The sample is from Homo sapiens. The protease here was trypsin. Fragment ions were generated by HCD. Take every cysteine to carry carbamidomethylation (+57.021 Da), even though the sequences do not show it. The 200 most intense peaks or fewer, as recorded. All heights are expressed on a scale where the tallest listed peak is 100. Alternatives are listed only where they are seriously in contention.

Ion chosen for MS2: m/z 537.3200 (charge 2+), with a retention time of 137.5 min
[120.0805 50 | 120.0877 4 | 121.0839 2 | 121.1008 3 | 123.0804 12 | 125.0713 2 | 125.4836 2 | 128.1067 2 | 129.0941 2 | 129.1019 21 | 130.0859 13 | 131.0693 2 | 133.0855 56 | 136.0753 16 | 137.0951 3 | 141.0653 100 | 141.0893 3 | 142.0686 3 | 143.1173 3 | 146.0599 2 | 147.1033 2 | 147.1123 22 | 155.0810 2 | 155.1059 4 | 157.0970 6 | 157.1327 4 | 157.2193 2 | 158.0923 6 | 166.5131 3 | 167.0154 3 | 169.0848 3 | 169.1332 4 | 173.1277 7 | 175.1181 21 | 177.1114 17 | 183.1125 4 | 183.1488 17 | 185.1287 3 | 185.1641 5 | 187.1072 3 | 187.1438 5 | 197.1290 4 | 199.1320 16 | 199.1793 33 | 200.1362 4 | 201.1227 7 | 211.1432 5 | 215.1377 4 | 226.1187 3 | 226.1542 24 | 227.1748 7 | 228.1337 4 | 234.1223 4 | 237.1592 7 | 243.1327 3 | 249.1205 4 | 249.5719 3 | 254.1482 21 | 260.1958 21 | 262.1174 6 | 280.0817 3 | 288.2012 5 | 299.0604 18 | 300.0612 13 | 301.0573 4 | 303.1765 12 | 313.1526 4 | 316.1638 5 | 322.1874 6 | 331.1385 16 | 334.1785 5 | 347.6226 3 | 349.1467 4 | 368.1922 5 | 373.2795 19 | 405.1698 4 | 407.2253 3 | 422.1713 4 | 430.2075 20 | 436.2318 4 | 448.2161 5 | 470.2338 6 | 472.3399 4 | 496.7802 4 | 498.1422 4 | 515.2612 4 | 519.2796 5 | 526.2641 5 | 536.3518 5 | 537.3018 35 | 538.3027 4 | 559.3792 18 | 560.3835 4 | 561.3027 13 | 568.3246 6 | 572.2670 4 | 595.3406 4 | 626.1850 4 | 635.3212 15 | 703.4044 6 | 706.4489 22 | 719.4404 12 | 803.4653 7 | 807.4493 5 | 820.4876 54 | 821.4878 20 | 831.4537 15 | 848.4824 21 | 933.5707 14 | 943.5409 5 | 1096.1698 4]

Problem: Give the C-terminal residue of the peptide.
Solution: Lysine (K)

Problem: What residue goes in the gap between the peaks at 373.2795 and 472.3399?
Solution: Gap of 99.0604 observed, consistent with residue mass 99.0684 for valine (V).

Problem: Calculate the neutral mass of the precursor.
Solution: The value is 1072.625 Da, the product of (m/z − 1.00728) and 2.

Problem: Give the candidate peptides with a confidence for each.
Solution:
1) [Carbamyl]-PINFSVILK [99%]

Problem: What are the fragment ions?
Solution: imm F (120.0805), imm F isotope (121.0839), y1-H2O (129.1019), y1-NH3 (130.0859), b1 (141.0653), b1 isotope (142.0686), y1 (147.1123), a2 (226.1542), b2 (254.1482), y2 (260.1958), int(NFS-H2O) (331.1385), int(NFS) (349.1467), b3 (368.1922), y3 (373.2795), int(NFSV) (448.2161), y4 (472.3399), b4 (515.2612), y5 (559.3792), y5 isotope (560.3835), y6 (706.4489), y7-NH3 (803.4653), y7 (820.4876), y7 isotope (821.4878), y8 (933.5707)